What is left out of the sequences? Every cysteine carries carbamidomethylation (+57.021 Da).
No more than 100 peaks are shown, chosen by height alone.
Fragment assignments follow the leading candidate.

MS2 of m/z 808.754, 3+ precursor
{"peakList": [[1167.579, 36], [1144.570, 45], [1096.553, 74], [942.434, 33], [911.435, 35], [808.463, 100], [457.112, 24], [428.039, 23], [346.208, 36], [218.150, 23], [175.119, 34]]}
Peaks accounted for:
218.150: y2
346.208: y4
911.435: y9
1096.553: y11
1167.579: y12
1144.570: b12
942.434: b10-18
Possible identities:
1. GEGARGMTLSIALAGKGQHQDAGAK 90%
Modified residues: none | Elemental formula: C100H170N34O34S | Theoretical neutral mass: 2423.2339 Da | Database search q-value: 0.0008 | Protein match: Iron-sulfur cluster assembly protein SufB (sufB, O32162) | Location: 306-330 | Organism: Bacillus subtilis | Stretches of unproven order: G1-A12, G15-K16, G17-D21, A22-G23, A24-K25

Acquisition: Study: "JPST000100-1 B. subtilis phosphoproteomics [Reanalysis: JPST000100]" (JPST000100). In terms of species, the sample is from Bacillus subtilis. Recorded for this sample: extract: phosphopeptide enrichment. The proteins were cleaved with trypsin. The spectra were recorded on TripleTOF 5600.